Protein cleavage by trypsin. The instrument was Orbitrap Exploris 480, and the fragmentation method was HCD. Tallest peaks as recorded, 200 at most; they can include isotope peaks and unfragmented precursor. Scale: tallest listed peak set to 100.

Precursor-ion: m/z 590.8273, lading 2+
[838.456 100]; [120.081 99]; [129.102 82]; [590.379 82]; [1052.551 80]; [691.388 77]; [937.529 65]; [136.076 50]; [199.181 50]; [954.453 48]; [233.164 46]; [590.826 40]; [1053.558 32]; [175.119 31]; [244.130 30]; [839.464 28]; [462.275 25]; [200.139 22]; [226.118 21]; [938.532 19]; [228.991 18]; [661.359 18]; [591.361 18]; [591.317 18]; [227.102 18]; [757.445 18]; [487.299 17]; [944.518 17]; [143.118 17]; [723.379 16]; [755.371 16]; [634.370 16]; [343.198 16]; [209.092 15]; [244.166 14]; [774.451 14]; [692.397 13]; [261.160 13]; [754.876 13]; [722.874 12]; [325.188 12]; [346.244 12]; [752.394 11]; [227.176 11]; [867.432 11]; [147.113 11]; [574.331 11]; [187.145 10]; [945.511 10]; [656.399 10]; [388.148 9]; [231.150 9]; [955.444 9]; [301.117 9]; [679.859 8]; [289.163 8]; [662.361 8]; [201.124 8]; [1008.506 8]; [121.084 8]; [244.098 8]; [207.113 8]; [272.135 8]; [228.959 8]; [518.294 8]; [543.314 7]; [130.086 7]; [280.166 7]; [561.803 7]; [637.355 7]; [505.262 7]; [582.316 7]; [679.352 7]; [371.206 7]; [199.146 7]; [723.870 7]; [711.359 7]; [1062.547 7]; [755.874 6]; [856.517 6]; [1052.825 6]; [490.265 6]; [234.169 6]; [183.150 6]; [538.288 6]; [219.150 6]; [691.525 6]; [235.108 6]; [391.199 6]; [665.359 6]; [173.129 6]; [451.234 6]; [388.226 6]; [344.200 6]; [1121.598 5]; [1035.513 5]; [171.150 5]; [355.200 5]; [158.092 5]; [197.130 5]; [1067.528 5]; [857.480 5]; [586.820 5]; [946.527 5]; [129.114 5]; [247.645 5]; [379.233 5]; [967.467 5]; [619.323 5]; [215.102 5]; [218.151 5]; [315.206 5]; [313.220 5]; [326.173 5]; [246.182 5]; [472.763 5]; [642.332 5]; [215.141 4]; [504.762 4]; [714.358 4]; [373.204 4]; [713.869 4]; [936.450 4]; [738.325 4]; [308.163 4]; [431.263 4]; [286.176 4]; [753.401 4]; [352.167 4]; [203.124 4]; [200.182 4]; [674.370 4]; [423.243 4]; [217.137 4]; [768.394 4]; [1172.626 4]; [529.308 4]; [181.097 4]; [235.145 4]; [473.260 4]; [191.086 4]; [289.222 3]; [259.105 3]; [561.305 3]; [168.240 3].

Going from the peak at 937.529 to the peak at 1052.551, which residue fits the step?
The spacing comes out at 115.022. That corresponds to aspartate (D), residue mass 115.027.

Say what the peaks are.
F immonium (120.081) | F immonium 13C (121.084) | R immonium (129.114) | y(1)-NH3 (158.092) | internal VV-CO (171.150) | y(1) (175.119) | internal VV (199.146) | internal DV (215.102) | b(2)-H2O (226.118) | b(2)-NH3 (227.102) | b(2) (244.130) | y(2)-NH3 (272.135) | y(2) (289.163) | a(3) (315.206) | b(3)-H2O (325.188) | b(3)-NH3 (326.173) | b(3) (343.198) | b(3) 13C (344.200) | internal FGF (352.167) | y(3)-NH3 (371.206) | y(3) (388.226) | internal VFGF (451.234) | y(4) (487.299) | b(4) (490.265) | precursor-NH3(2+) (582.316) | precursor(2+) (590.826) | y(5) (634.370) | y(6)-NH3 (674.370) | y(6) (691.388) | y(6) 13C (692.397) | y(7) (838.456) | y(7) 13C (839.464) | y(8) (937.529) | y(8) 13C (938.532) | y(9)-NH3 (1035.513) | y(9) (1052.551) | y(9) 13C (1053.558)

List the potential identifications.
{"KDVFGFVVNR": 0.99}

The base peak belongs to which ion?
That peak, m/z 838.456, is y(7): the last 7 residues (FGFVVNR), charge 1+.